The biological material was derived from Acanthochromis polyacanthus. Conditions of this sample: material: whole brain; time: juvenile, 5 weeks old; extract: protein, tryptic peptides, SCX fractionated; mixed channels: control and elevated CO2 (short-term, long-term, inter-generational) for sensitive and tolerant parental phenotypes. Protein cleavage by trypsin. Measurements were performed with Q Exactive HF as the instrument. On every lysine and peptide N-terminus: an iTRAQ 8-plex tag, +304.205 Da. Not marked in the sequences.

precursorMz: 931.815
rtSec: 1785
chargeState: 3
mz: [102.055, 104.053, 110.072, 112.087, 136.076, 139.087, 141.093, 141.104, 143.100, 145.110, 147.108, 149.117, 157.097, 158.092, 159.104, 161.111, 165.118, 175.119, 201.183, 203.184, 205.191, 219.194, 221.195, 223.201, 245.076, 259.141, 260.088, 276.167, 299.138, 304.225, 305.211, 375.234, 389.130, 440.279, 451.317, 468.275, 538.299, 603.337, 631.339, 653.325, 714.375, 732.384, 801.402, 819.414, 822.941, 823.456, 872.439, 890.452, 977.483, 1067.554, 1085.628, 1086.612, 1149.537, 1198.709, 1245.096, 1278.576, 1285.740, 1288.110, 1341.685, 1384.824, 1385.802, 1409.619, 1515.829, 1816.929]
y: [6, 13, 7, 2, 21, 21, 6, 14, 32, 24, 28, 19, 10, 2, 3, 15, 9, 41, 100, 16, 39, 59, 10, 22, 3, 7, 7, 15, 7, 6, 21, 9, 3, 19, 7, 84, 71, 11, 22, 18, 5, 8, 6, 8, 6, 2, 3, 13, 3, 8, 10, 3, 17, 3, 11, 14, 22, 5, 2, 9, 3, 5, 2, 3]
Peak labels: b1+ 468.275 | y4+ 538.299 | y1+ 175.119 | b2+ 631.339 | y8+ 1285.740 | whole tag 305.211 | Imm-Y 136.076 | a1+ 440.279 | y5+ 653.325 | b8+ 1149.537 | y2+ 276.167 | b9+ 1278.576 | b5+ 890.452 | Imm-M 104.053 | a2+ 603.337 | y6+ 1085.628 | y3+ 375.234 | y9+ 1384.824 | b4+ 819.414 | b3+ 732.384 | y2-NH3+ 259.141 | int(SGD) 260.088 | Imm-E 102.055 | b4-H2O+ 801.402 | y11++ 822.941 | b10+ 1409.619 | b3-H2O+ 714.375 | y7+ 1198.709 | int(DE) 245.076 | b6+ 977.483 | y13+ 1816.929 | b5-H2O+ 872.439 | int(SGDE) 389.130 | y1-NH3+ 158.092 | y10+ 1515.829 | Imm-R-NH3 112.087
Likeliest peptide: YYTSASGDEMVSLKDYVTR
Est. probability: 0.99
Mods: only the fixed ones; Theoretical neutral mass: 2792.4152 Da; Measured neutral mass: 2792.423 Da